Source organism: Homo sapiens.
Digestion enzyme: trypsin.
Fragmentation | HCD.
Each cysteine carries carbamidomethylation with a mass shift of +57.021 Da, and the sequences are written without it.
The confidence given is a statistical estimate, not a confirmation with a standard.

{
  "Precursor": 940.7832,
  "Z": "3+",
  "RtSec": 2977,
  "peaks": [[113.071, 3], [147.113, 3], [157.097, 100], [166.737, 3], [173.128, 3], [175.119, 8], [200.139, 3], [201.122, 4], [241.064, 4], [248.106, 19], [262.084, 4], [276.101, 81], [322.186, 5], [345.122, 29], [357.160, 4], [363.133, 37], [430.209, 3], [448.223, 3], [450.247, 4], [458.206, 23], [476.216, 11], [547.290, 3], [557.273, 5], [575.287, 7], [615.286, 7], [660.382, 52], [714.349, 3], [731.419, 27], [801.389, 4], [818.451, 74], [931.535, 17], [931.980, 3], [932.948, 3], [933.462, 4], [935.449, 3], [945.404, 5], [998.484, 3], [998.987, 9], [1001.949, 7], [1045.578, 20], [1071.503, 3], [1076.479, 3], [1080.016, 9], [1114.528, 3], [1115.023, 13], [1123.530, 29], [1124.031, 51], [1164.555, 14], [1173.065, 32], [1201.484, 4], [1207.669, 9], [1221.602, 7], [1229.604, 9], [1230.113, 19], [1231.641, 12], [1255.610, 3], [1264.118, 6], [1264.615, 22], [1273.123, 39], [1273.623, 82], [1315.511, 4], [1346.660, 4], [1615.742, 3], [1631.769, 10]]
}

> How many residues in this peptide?
25 residues in total.

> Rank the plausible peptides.
(carb)-TMSIVSYNHLGNNDGENLSAPLQFR - 99%

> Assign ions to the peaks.
SI-CO internal 173.13
y1 175.12
SI internal 201.12
a2 248.11
b2 276.10
y2 322.19
b3-H2O 345.12
b3 363.13
a4 448.22
y3 450.25
b4-H2O 458.21
b4 476.22
a5 547.29
b5-H2O 557.27
b5 575.29
b11-NH3^2 615.29
y5 660.38
y6 731.42
y7 818.45
y8 931.54
y17-NH3^2 932.95
b17^2 945.40
y18^2 998.48
b18^2 1001.95
y9 1045.58
y19-NH3^2 1071.50
b9 1076.48
y19^2 1080.02
y20-H2O^2 1114.53
y20-NH3^2 1115.02
y20^2 1123.53
y20^2 iso1 1124.03
y21-NH3^2 1164.56
y21^2 1173.07
y22^2 1229.60
y22^2 iso1 1230.11
y11 1231.64
y23-H2O^2 1264.12
y23-NH3^2 1264.62
y23^2 1273.12
y23^2 iso1 1273.62
y12 1346.66
y15 1631.77

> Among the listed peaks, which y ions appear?
y1, y2, y3, y5, y6, y7, y8, y9, y11, y12, y15, y18, y19, y20, y21, y22 and y23.

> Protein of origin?
Inositol-3-phosphate synthase 1 (ISYNA1, Q9NPH2), residues 326 to 350.

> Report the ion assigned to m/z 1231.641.
That peak, m/z 1231.641, is y11: the last 11 residues (GENLSAPLQFR), charge 1+.